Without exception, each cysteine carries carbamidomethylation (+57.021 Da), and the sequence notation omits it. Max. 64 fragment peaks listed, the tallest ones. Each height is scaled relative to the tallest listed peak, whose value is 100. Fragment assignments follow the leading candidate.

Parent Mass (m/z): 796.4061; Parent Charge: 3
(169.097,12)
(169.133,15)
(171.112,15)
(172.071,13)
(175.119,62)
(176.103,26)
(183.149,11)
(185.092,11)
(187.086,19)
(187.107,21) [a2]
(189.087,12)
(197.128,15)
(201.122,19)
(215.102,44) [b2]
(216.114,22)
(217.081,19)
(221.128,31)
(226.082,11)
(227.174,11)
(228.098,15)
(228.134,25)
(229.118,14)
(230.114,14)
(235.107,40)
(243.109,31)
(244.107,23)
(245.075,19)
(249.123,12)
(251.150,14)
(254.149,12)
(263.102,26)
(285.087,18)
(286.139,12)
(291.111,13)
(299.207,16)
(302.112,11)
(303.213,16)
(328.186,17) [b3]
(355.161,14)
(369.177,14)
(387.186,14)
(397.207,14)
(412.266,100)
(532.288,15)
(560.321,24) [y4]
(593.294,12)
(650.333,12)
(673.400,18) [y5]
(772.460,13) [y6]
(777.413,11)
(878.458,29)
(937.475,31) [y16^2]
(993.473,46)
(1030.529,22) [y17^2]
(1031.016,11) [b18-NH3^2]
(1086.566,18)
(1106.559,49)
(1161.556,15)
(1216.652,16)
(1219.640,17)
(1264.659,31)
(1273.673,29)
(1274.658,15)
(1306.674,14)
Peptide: VDLWCAGEKEVEQAVIHLYK, 90%
Theoretical neutral mass: 2386.1991 Da | Precursor error: -1.1 ppm | Share of listed intensity explained: 15% | Cleavages seen: 6 of 19 | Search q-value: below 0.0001 | Protein match: Ribosomal protein/NADH dehydrogenase domain-containing protein (PHATRDRAFT_44596, B7FUM1) | Stretches of unproven order: V1-D2, C5-A14, H17-K20

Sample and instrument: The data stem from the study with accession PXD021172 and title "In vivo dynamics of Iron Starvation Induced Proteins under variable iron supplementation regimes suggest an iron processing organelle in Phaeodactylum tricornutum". The sample derives from Phaeodactylum tricornutum. Conditions of this sample: material: cells. The sample was digested using trypsin. Mass spectrometer: Q Exactive Plus.